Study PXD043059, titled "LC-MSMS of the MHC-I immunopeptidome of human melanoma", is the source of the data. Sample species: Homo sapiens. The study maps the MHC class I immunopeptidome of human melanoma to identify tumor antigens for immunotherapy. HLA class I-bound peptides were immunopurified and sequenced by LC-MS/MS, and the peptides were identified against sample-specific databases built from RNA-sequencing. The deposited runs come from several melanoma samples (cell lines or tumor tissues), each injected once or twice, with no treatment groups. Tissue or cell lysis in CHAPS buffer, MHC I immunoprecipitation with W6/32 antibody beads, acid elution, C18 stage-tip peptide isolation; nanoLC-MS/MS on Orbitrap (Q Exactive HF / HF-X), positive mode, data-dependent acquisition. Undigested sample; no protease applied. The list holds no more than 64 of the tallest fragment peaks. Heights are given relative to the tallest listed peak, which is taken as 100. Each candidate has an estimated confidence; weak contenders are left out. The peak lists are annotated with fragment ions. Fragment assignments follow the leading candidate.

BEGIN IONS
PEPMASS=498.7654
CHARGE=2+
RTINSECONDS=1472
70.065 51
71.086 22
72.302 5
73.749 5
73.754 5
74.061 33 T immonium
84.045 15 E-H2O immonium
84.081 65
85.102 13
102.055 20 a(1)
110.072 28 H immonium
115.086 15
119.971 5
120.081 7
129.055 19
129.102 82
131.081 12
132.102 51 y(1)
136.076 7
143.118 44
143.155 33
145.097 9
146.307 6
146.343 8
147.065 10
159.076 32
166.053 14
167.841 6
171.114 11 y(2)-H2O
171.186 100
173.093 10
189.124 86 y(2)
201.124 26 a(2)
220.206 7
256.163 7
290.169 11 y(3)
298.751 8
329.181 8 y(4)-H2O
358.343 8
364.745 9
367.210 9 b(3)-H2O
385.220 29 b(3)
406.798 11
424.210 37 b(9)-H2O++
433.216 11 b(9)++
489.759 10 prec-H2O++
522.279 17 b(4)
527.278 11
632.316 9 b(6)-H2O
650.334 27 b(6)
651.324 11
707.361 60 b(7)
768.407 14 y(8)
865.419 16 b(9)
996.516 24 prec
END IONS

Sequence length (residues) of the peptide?
Peptide length = 10 residues.

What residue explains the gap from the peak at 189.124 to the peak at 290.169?
Here the gap is 101.045, a match for threonine (T) with its residue mass of 101.048.

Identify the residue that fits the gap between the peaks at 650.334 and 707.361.
The gap amounts to 57.027; the matching residue is glycine (G) at residue mass 57.021.

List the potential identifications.
EVRHGAGTGL
Estimated probability: 0.99

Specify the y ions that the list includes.
y1, y2, y3 and y8.

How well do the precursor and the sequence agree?
Theoretical m/z 498.7647; mass error +1.4 ppm.

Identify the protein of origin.
TATA-binding protein-associated factor 172 (BTAF1, O14981), residues 300 to 309.

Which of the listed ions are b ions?
b3, b4, b6, b7 and b9.